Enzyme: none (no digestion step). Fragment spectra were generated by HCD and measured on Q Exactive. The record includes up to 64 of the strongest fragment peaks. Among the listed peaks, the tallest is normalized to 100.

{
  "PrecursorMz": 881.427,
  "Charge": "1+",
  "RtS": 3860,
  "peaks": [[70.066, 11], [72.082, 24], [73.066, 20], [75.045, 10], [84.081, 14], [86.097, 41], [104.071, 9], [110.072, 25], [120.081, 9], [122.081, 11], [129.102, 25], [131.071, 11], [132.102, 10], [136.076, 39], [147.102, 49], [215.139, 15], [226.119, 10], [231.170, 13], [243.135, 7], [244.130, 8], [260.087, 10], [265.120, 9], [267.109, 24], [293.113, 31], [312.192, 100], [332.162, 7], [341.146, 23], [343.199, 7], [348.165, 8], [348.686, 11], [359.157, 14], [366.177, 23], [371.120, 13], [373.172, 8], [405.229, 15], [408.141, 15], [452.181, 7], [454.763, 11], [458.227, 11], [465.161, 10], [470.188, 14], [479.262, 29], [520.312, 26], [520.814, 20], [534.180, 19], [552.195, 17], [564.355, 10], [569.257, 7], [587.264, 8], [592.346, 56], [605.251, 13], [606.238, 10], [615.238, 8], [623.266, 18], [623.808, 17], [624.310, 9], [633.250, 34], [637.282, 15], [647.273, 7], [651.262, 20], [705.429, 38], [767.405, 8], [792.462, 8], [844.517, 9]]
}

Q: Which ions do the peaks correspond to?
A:
- y1 +L, 132.102
- y2 +V, 231.170
- b2 +YE, 293.113
- b3 +D, 408.141
- b4 +G, 465.161
- b5 +S, 552.195
- b6 +V, 651.262
- b5-H2O, 534.180
- b6-H2O, 633.250
- a2, 265.120
- a6, 623.266
- int GSV-H2O, 226.119
- int GSV, 244.130
- int DGS, 260.087
- int GSVV, 343.199
- int DGSV, 359.157
- imm. V, 72.082
- imm. L/I, 86.097
- imm. Y, 136.076

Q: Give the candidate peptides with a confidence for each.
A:
* YEDGSVVL (very high, 98%)